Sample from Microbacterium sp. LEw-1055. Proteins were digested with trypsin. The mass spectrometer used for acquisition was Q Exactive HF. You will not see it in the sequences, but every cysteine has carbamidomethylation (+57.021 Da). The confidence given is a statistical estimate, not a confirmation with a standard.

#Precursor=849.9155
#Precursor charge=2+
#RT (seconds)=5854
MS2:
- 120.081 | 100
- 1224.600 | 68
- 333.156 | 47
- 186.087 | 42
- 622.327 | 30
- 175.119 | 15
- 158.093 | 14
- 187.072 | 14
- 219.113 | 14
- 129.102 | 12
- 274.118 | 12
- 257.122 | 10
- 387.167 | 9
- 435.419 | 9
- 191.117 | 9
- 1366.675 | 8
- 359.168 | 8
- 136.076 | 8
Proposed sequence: NAFAAPTAAFDAAFSAR [90%]
Modified residues: none | Error: +0.2 ppm | Share of listed intensity explained: 86% | Cleavages seen: 5 of 16 | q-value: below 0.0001 | Measured neutral mass: 1697.816 Da | Residues the ladder does not order: N1-A2, P6-D11, A12-A16
Annotated peaks:
120.081 immonium F
158.093 a2
175.119 y1
186.087 b2
187.072 DA internal
191.117 AF-CO internal
219.113 AF internal
333.156 b3
387.167 b4-NH3
622.327 y6
1224.600 y12
1366.675 y14